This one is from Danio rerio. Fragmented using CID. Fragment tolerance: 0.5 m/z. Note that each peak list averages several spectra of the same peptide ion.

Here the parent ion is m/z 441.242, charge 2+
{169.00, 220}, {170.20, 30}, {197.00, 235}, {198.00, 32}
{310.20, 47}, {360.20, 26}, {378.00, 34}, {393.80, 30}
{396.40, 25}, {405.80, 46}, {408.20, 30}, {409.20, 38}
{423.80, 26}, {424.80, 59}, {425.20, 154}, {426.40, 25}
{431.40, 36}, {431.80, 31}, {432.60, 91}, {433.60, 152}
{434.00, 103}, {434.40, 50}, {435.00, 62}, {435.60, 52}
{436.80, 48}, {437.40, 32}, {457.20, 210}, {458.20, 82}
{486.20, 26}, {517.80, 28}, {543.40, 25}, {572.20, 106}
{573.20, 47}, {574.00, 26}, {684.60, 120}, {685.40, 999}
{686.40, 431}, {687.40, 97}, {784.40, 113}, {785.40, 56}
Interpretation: PVIDFYK (0.98)
Mods: none; Formula: C44H64N8O11; Calculated mass: 880.4695 Da; Backbone bonds with an ion: 4 of 6
Explained peaks:
{169.00, 220} "a2", {170.20, 30} "?", {197.00, 235} "b2", {198.00, 32} "?"
{310.20, 47} "?", {360.20, 26} "?", {378.00, 34} "?", {393.80, 30} "?"
{396.40, 25} "?", {405.80, 46} "?", {408.20, 30} "?", {409.20, 38} "?"
{423.80, 26} "?", {424.80, 59} "?", {425.20, 154} "b4", {426.40, 25} "b4 iso1"
{431.40, 36} "?", {431.80, 31} "?", {432.60, 91} "?", {433.60, 152} "?"
{434.00, 103} "?", {434.40, 50} "?", {435.00, 62} "?", {435.60, 52} "?"
{436.80, 48} "?", {437.40, 32} "?", {457.20, 210} "y3", {458.20, 82} "y3 iso1"
{486.20, 26} "?", {517.80, 28} "?", {543.40, 25} "?", {572.20, 106} "y4"
{573.20, 47} "y4 iso1", {574.00, 26} "?", {684.60, 120} "?", {685.40, 999} "y5"
{686.40, 431} "y5 iso1", {687.40, 97} "?", {784.40, 113} "y6", {785.40, 56} "y6 iso1"